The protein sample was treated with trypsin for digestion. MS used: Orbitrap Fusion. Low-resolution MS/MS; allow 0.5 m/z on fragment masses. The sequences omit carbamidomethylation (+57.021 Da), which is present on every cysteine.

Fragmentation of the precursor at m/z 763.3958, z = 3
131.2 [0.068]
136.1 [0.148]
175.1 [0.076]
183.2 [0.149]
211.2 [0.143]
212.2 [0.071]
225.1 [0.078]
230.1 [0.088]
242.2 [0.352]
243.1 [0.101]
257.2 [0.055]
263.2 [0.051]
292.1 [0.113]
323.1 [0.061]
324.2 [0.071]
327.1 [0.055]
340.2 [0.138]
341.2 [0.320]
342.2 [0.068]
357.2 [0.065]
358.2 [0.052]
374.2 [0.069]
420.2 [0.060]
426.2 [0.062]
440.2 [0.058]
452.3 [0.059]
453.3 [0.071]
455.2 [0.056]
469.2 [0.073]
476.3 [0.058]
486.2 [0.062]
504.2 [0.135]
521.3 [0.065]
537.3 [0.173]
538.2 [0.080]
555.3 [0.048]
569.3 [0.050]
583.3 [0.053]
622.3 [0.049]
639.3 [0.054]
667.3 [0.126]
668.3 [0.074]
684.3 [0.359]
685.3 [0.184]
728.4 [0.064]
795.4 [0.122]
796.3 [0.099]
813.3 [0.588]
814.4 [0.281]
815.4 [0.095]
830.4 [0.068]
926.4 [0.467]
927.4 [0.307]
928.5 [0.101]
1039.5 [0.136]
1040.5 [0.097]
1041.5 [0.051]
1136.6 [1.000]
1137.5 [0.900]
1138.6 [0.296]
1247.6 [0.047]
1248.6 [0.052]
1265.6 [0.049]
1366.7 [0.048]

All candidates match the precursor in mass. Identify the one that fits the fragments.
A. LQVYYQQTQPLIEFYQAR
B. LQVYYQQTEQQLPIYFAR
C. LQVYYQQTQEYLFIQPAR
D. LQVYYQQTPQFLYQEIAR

Select A (LQVYYQQTQPLIEFYQAR). Ion types: b and y; matched: 14 for A, 7 for B, 8 for C and 7 for D.

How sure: 99%
What each peak is: y1 at 175.1, y3 at 374.2, y4 at 537.3, y5 at 684.3, y6 at 813.3, y7 at 926.4, y8 at 1039.5, y9 at 1136.6, y9++ at 569.3, b2 at 242.2, b3 at 341.2, b4 at 504.2, b5 at 667.3, b6 at 795.4, y3-NH3 at 357.2, y10-NH3 at 1247.6, b2-NH3 at 225.1, b3-H2O at 323.1, b3-NH3 at 324.2, b4-H2O at 486.2, a4 at 476.3, a5 at 639.3, imm. Y at 136.1, y4 iso1 at 538.2, y5 iso1 at 685.3, y6 iso1 at 814.4, y7 iso1 at 927.4, y8 iso1 at 1040.5, y9 iso1 at 1137.5